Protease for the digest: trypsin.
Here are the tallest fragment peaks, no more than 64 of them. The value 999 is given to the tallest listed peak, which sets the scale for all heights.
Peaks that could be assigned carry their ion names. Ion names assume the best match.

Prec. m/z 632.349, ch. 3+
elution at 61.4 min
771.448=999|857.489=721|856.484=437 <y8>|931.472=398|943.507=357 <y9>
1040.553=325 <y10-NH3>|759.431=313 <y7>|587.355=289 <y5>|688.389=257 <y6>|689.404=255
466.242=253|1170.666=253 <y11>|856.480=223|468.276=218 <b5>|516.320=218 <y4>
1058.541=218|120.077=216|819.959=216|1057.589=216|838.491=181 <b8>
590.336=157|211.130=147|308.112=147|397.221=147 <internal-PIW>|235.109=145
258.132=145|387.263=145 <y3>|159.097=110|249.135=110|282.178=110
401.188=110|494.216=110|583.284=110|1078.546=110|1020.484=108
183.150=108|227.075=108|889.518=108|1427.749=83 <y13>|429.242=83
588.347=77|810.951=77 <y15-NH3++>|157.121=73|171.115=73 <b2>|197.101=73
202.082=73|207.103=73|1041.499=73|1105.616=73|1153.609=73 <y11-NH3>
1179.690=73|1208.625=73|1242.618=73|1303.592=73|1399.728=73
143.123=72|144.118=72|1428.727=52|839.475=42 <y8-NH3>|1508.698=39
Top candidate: GLSPIWAINSPATAEVIR [very strong]
Elemental formula: C86H139N23O25
Monoisotopic mass: 1894.0312 Da
Bond coverage: 11 of 17
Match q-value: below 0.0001
Order taken from the database: G1-L2, S3-I5, W6-A7, V16-R18